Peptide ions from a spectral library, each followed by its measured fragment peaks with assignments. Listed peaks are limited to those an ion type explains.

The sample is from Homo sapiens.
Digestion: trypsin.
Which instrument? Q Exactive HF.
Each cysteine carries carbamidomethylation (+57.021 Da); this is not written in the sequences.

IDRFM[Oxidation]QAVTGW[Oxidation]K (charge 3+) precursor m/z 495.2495
120.081   33 imm F;
129.102   52 y1-H2O;
130.086   35 y1-NH3;
147.113   40 y1;
201.123   11 a2;
331.174   17 y2-H2O;
349.184   24 y2;
406.207   36 y3;
507.255   100 y4;
606.323   76 y5;
653.827   24 y11-CH4SO++;
677.358   34 y6;
679.322   38 b5;
685.824   33 y11++;
686.324   37 y11++ 13C;
807.379   26 b6;
878.409   19 b7
Est. probability: 90%

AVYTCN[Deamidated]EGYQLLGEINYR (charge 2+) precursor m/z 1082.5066
171.113   7 b2;
175.119   15 y1;
265.117   12 int. YT;
334.176   15 b3;
338.182   20 y2;
417.214   4 b4-H2O;
435.221   12 b4;
452.222   29 y3;
565.311   26 y4;
694.353   12 y5;
751.372   100 y6;
821.309   5 b7-H2O;
864.455   53 y7;
977.539   46 y8;
1088.568   5 y9-NH3;
1105.602   33 y9;
1268.660   19 y10;
1325.683   69 y11;
1454.713   21 y12;
1569.762   42 y13;
1729.805   28 y14;
1830.825   19 y15;
1993.895   5 y16
Est. probability: 98%

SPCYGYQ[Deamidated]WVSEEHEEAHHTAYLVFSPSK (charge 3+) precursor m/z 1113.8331
258.092   15 int. PC;
331.197   100 y3;
345.122   62 b3;
381.123   24 int. CYG;
418.230   62 y4;
480.189   30 a4;
508.183   36 b4;
565.206   14 b5;
565.297   45 y5;
710.255   14 b6-H2O;
728.267   32 b6;
857.314   27 b7;
940.510   26 y8;
1011.551   14 y9;
1052.467   26 y26+++;
1099.501   64 y19++;
1149.040   42 y20++;
1149.549   66 y20++ 13C;
1242.082   80 y21++;
1249.651   51 y11;
1297.590   30 y22-H2O++;
1306.599   55 y22++;
1386.697   37 y12;
1388.130   47 y23++;
1416.643   97 y24++;
1457.743   30 y13;
1498.174   42 y25++;
1578.191   40 y26++
Est. probability: 98%

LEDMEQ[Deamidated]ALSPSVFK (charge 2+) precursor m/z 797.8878
120.081   15 imm F;
129.102   28 y1-H2O;
130.086   8 y1-NH3;
147.113   14 y1;
201.123   11 int. LS;
215.139   62 a2;
219.079   13 int. DM-CO;
243.134   48 b2;
245.076   11 int. ED;
247.075   13 int. DM;
259.092   7 int. EQ[Deamidated];
261.091   11 int. ME;
294.181   34 y2;
330.129   7 int. EQ[Deamidated]A;
358.109   9 int. EDM-H2O;
358.160   100 b3;
376.118   19 int. EDM;
390.131   7 int. MEQ[Deamidated];
393.250   7 y3;
489.200   8 b4;
505.159   15 int. EDME;
577.334   88 y5;
664.367   88 y6;
777.452   47 y7;
818.321   7 b7;
848.488   57 y8;
959.521   12 y9-H2O;
977.531   62 y9;
1088.570   10 y10-H2O;
1106.574   54 y10;
1237.620   15 y11;
1352.644   39 y12
Est. probability: 99%